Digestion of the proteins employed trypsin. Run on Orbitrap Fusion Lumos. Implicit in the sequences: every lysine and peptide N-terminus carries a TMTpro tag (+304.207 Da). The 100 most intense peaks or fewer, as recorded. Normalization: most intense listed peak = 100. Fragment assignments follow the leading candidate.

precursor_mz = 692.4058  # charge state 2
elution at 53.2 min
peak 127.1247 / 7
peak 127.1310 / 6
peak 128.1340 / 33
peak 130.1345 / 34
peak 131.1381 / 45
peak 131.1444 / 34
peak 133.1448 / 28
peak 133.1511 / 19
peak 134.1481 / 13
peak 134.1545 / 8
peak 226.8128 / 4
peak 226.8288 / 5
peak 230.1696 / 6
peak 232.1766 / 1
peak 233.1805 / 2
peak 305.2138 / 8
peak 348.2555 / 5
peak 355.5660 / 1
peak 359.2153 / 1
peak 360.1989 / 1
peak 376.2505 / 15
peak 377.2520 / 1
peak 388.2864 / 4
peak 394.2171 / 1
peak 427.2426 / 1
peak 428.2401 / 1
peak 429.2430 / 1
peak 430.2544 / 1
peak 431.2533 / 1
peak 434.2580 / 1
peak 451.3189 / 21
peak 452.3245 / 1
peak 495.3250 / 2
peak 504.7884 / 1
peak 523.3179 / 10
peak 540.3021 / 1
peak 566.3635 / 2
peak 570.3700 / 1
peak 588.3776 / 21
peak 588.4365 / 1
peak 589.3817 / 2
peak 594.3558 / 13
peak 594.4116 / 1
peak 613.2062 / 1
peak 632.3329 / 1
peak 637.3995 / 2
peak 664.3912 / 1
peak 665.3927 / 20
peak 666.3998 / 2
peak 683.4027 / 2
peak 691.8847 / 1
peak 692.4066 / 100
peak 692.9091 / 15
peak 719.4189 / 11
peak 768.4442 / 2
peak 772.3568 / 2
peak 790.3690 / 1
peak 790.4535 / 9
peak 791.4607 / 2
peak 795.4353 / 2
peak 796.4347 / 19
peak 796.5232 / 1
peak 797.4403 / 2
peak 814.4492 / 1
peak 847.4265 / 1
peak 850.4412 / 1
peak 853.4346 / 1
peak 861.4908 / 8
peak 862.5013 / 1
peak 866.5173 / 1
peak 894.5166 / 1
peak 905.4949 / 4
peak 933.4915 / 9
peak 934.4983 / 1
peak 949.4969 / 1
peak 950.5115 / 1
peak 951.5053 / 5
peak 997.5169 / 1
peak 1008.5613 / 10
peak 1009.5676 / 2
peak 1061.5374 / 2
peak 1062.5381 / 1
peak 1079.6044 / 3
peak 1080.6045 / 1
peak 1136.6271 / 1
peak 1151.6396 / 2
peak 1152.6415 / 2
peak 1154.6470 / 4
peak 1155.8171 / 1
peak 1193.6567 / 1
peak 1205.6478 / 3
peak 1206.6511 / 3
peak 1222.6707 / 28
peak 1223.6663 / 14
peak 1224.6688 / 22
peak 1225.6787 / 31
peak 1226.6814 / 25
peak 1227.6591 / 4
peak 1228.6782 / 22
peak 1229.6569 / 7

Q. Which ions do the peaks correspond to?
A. 451.32 -> y1 +K, 588.38 -> y2 +H, 719.42 -> y3 +M, 790.45 -> y4 +A, 861.49 -> y5 +A, 1008.56 -> y6 +F, 504.79 -> y6++, 376.25 -> b1 +A, 523.32 -> b2 +F, 594.36 -> b3 +A, 665.39 -> b4 +A, 796.43 -> b5 +M, 933.49 -> b6 +H, 570.37 -> y2-H2O, 348.26 -> a1, 495.33 -> a2, 566.36 -> a3, 637.40 -> a4, 905.49 -> a6, 683.40 -> p-H2O++, 692.41 -> p++, 305.21 -> intact tag, 127.12 -> reporter, 127.13 -> reporter, 128.13 -> reporter, 130.13 -> reporter, 131.14 -> reporter, 131.14 -> reporter, 133.14 -> reporter, 133.15 -> reporter, 134.15 -> reporter, 134.15 -> reporter, 377.25 -> b1 M+1, 452.32 -> y1 M+1, 589.38 -> y2 M+1, 666.40 -> b4 M+1, 692.91 -> p++ M+1, 791.46 -> y4 M+1, 797.44 -> b5 M+1, 862.50 -> y5 M+1, 934.50 -> b6 M+1, 1009.57 -> y6 M+1

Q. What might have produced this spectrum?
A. AFAAMHK - firm

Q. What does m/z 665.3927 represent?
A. The peak at m/z 665.3927 belongs to b4, i.e. the first 4 residues (AFAA), charge 1+.

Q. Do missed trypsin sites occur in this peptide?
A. Zero missed sites.